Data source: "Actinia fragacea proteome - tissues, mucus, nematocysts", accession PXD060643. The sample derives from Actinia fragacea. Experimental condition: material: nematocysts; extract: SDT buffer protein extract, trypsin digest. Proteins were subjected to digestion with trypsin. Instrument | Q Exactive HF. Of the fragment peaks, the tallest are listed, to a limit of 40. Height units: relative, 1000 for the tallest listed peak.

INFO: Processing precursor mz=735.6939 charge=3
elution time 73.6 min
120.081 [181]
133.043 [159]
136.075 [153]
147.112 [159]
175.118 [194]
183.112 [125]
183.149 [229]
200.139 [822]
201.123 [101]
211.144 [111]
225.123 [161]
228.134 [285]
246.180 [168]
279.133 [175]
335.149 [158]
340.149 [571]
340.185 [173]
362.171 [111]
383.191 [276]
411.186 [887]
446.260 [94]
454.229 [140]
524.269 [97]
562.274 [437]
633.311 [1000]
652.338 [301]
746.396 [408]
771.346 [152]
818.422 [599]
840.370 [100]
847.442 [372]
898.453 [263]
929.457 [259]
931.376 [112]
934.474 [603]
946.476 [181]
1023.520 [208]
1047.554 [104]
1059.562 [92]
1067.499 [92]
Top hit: NLPIENTTDC(cam)LSTLANLC(cam)R, confident, 99%
Modifications: carbamidomethylation on C10 and carbamidomethylation on C18; Calculated mass: 2204.0566 Da; Precursor mass error: +1.5 ppm; Cleavages seen: 9 of 18; Source protein: Protein FAM49B-like (LOC116296881, A0A6P8I001); Precursor neutral mass: 2204.060 Da; Order taken from the database: N1-L2, P3-C10, N16-L17
Labelled peaks: imm. C(cam) = 133.043, y(1) = 175.118, LS-H2O internal = 183.112, LP-CO internal = 183.149, a(2) = 200.139, LS internal = 201.123, LP internal = 211.144, b(2) = 228.134, y(2) = 335.149, PIE internal = 340.185, PIEN internal = 454.229, y(4) = 562.274, y(5) = 633.311, y(6) = 746.396, y(7) = 847.442, y(8) = 934.474, y(9) = 1047.554